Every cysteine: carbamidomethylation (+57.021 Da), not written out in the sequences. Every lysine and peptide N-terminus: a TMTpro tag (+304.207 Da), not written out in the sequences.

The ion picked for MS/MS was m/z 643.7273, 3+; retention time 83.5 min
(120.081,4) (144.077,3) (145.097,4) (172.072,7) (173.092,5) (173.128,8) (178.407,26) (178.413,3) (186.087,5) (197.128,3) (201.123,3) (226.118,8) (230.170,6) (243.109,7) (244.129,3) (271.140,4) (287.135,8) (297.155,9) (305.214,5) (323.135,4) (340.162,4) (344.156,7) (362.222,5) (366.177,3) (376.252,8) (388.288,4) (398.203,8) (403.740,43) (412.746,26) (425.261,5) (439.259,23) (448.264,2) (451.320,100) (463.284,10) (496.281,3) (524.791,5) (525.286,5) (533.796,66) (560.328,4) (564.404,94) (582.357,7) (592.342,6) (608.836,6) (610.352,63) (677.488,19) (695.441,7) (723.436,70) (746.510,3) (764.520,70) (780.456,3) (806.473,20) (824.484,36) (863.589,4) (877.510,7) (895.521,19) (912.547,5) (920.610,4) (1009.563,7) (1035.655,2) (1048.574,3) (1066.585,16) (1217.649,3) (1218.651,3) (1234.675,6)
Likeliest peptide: ASFITANGVSLLK
Probability: 99%
Next best: -
PTMs: only the fixed ones | Error: +0.5 ppm | Cleavages seen: 12 of 12 | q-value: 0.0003 | Species: Homo sapiens | Neutral mass: 1928.160 Da | Stretches of unproven order: none
Matched peaks: F immonium = 120.081 | internal NG-CO = 144.077 | internal TA-CO = 145.097 | internal NG = 172.072 | internal TA = 173.092 | internal SL-CO = 173.128 | internal AN = 186.087 | internal SL = 201.123 | internal GVS-H2O = 226.118 | internal ANG = 243.109 | internal GVS = 244.129 | internal NGV = 271.140 | internal TAN = 287.135 | whole tag = 305.214 | internal TANG = 344.156 | b1 = 376.252 | y1 = 451.320 | b2 = 463.284 | y2 = 564.404 | a3 = 582.357 | b3-H2O = 592.342 | b3 = 610.352 | y3 = 677.488 | a4 = 695.441 | b4 = 723.436 | y4-H2O = 746.510 | y4 = 764.520 | b5-H2O = 806.473 | b5 = 824.484 | y5 = 863.589 | b6-H2O = 877.510 | b6 = 895.521 | y6 = 920.610 | b7 = 1009.563 | b8-H2O = 1048.574 | b8 = 1066.585 | b10-H2O = 1234.675

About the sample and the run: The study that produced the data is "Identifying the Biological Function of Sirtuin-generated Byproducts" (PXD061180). The sample originates from Homo sapiens. Conditions of this sample: strain: HCT116; material: cell lysate; extract: soluble fraction after 48-58 °C heat gradient; multiplexed treatments: water control, O-acetyl-ADP-ribose, ADP-ribose, nicotinamide, NAD, AMP (1 mM each). Proteins were digested with trypsin. The fragmentation method was HCD, and the measurements were made on Orbitrap Fusion Lumos.